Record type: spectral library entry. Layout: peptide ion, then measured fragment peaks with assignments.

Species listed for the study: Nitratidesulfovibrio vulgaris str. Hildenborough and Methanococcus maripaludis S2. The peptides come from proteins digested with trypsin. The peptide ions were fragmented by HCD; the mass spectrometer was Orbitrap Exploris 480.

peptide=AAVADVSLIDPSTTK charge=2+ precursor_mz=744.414
```
110.072:20
115.087:7 [a2]
120.082:6
129.103:20 [y1-H2O]
130.087:6 [y1-NH3]
136.076:12
143.082:14 [b2]
143.118:8
147.113:13 [y1]
157.134:30
171.113:10
173.129:6
175.120:34
185.129:10
187.145:6
197.129:16
201.124:8
215.140:6
223.109:12
228.135:4
242.151:39 [b3]
248.160:5 [y2]
258.147:5
286.141:24 [int(VAD)]
301.129:8
313.188:8 [b4]
314.210:7 [int(SLI)]
317.218:5
329.146:5
331.237:5
349.209:5 [y3]
357.174:12
380.140:10
388.243:20
398.151:44
400.222:5 [a5]
410.199:5
414.215:14
424.257:4
428.214:28 [b5]
431.309:6
444.299:18
456.247:6
468.237:9
472.241:6
482.262:4
483.243:5
485.256:33
493.225:6
499.294:5
503.271:22
511.235:24
515.285:6 [y5-H2O]
527.288:10 [b6]
533.295:100 [y5]
605.331:5
605.825:4
610.306:18
614.331:12
648.323:28 [y6]
680.354:6
701.397:6
714.367:4
726.362:6
726.867:12
727.406:16 [b8]
728.397:12
735.372:37
735.874:49
746.388:7
757.379:7
761.407:28 [y7]
842.436:5
846.456:4
860.441:5
861.428:5
862.454:5
874.493:19 [y8]
878.450:5
932.488:6
933.487:9
941.495:5
943.510:5 [y9-H2O]
959.512:11
960.503:11
961.523:68 [y9]
968.023:5
977.513:10
985.487:10
986.490:17
1017.552:4
1046.560:7
1060.594:16 [y10]
1072.587:4
1099.586:8
1100.547:8
1127.608:6
1175.621:27 [y11]
1212.655:6
1246.659:23 [y12]
```
Certainty: fairly confident

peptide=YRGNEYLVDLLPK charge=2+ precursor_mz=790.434
```
115.087:3
120.081:7
123.395:2
129.102:20 [y1-H2O]
133.061:5
136.076:32 [Imm-Y]
143.082:5
147.113:10 [y1]
148.528:3
173.056:4
190.083:3
199.181:17
215.103:3
216.134:9
226.155:13 [y2-H2O]
227.103:11
227.176:18
233.165:11
235.107:2
244.166:100 [y2]
249.159:6
261.160:7
277.156:3
300.125:3
312.193:2
318.139:5
328.188:2 [int(LVD)]
340.185:8
357.249:7 [y3]
374.245:17
387.151:4
405.162:3
411.224:6
446.226:8
448.717:8 [b7 2+]
465.239:3
470.333:9 [y4]
498.251:6 [b8 2+]
513.352:22
515.250:5
515.765:2
529.761:10
533.267:20
555.765:18 [b9 2+]
561.303:5
572.305:5
574.288:5
585.368:3 [y5]
586.306:10
603.313:3
603.808:3
607.823:3
612.312:3 [b10 2+]
620.276:4 [b5]
621.820:6
644.310:4
645.305:4
661.312:7
662.313:13
676.842:8
687.377:3
690.342:4
719.340:3
761.374:3
763.366:11
772.916:2
774.402:3
783.343:6 [b6]
787.397:3
797.346:3
804.427:3
814.397:4
832.420:32
833.413:16
850.390:33
896.426:11 [b7]
903.467:2
906.475:6
946.453:5
963.477:11
995.489:6 [b8]
1021.494:11
1030.526:3
1058.521:30
1066.539:3
1092.535:29
1110.524:58 [b9]
1126.546:6
1171.609:5
1197.578:3
1205.623:8
1206.603:7
1223.610:33 [b10]
1242.644:16
1244.658:2
1308.696:26 [a11]
1336.693:83 [b11]
1352.700:11
1353.685:9
1405.711:5
```
Certainty: confident

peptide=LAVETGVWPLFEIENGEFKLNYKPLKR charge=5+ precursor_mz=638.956
```
102.056:9 [Imm-E]
120.081:28 [Imm-F]
129.103:33
130.065:12
143.118:11
147.113:6
157.135:13 [a2]
159.092:100 [Imm-W]
170.061:7
175.119:11 [y1]
183.150:98
185.129:16 [b2]
187.088:15
187.108:7
211.145:55
215.140:10
229.118:7
233.165:8
249.124:14
261.160:6
277.118:23
358.213:8 [int(PLF)]
390.204:13 [int(LFE)]
456.319:26
460.258:8
487.255:18 [int(PLFE)]
513.352:37 [y4]
516.323:6 [y8 2+]
536.306:7 [y13 3+]
553.299:11 [b6-H2O]
568.978:16
569.313:20
571.309:24 [b6]
584.577:33
584.826:37
600.338:8 [int(PLFEI)]
614.613:11
617.016:10 [y15 3+]
617.349:16 [y15 3+ isotope]
627.340:7
631.097:6
631.345:8
642.380:8 [a7]
652.369:12 [b7-H2O]
653.903:10 [y10 2+]
654.034:7
654.373:14
654.694:8
660.033:9 [y16 3+]
660.368:14 [y16 3+ isotope]
670.379:27 [b7]
672.342:9
679.058:26
700.390:9
709.056:44 [y17 3+]
729.386:6 [int(PLFEIE)]
730.382:7
736.369:6
743.381:6
746.752:7 [y18 3+]
746.936:18 [y12 2+]
756.911:7
758.407:14
773.423:7
777.440:6
779.102:51 [y19 3+]
779.434:80 [y19 3+ isotope]
795.444:7 [y13-NH3 2+]
799.453:14
803.956:24 [y13 2+]
804.457:44 [y13 2+ isotope]
814.944:13
838.435:6
841.461:17
841.785:10
852.968:93
856.454:17 [b8]
859.475:7 [y14-H2O 2+]
859.969:15 [y14-NH3 2+]
864.487:19
868.482:42 [y14 2+]
906.477:7
908.005:19
909.514:7
916.506:6 [y15-NH3 2+]
918.555:10 [y7]
925.023:35 [y15 2+]
969.565:13
981.033:7 [y16-NH3 2+]
989.545:26 [y16 2+]
990.044:35 [y16 2+ isotope]
1018.085:9
1031.648:8 [y8]
1063.090:43 [y17 2+]
1063.577:51
1119.617:8 [y18 2+]
1168.645:11
1245.681:7
1249.629:11
1250.606:6
```
Certainty: confident

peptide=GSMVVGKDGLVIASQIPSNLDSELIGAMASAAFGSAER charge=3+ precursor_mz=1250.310
```
101.072:7 [Imm-Q]
104.092:4
129.102:10
175.119:7 [y1]
199.146:6 [int(VV)]
216.099:9 [int(SQ)]
242.151:9 [int(QI)]
243.136:9 [int(EL)]
258.091:7 [b3-H2O]
276.103:6 [b3]
299.137:8 [int(PSN)]
375.169:13 [b4]
384.227:7
400.221:7 [int(VGKD)]
412.220:9 [int(IPSN)]
445.191:6 [int(LDSE)]
446.252:6
465.184:5
474.240:8 [b5]
517.541:5
519.253:20 [y5]
527.246:27 [int(PSNLD)]
570.325:17
578.818:10 [b12 2+]
614.343:12 [b13 2+]
666.320:19 [y6]
683.398:8
726.305:8
737.362:27 [y7]
743.331:17
744.321:6
778.429:8 [b16 2+]
808.401:14 [y8]
809.386:6
825.903:7 [y17-NH3 2+]
826.398:9 [y17-NH3 2+ isotope]
839.388:10
856.405:26
895.428:33 [y9]
944.483:12 [b10]
950.475:6
952.479:7
966.466:41 [y10]
969.511:17
1029.554:7
1043.546:28 [b11]
1073.543:17
1083.611:10
1097.522:60 [y11]
1109.054:19
1138.570:6
1140.586:7 [b23-H2O 2+]
1144.572:18
1150.095:6
1154.562:9
1156.640:20 [b12]
1157.661:12
1168.557:19 [y12]
1180.105:10
1184.603:8
1209.619:7
1225.566:100 [y13]
1227.601:24
1228.650:14
1241.627:14
1244.641:9 [precursor-NH3 3+]
1272.649:13
1314.686:21 [b14]
1338.648:34 [y14]
1382.692:11
1442.769:9 [b15]
1443.788:11
1451.726:14 [y15]
1458.693:9
1492.096:9
1555.840:31 [b16]
2194.110:6
2195.074:7
```
Certainty: confident